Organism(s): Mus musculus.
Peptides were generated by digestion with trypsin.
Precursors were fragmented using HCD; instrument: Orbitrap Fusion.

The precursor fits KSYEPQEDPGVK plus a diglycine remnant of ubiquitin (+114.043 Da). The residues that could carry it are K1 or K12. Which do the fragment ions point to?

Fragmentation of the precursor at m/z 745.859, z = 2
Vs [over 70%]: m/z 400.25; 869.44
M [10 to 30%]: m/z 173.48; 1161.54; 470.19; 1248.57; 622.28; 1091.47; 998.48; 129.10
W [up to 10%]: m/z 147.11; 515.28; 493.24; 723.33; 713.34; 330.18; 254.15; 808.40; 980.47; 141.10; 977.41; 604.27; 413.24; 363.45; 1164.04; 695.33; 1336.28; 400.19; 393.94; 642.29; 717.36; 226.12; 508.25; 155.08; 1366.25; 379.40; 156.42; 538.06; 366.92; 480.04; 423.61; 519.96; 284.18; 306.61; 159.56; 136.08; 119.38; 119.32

Modification site K1, peptide K[+114.0429]SYEPQEDPGVK. On the basis of y(4) at 400.25, y(8) at 869.44 and y(10) at 1161.54, the site that fits is K1, not K12.

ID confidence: very high
Peak identities:
147.11 → y(1)
400.25 → y(4)
515.28 → y(5)
869.44 → y(8)
998.48 → y(9)
1161.54 → y(10)
1248.57 → y(11)
330.18 → b(2)
493.24 → b(3)
622.28 → b(4)
1091.47 → b(8)
129.10 → y(1)-H2O
980.47 → y(9)-H2O
604.27 → b(4)-H2O
155.08 → int PG
254.15 → int PGV
136.08 → immonium Y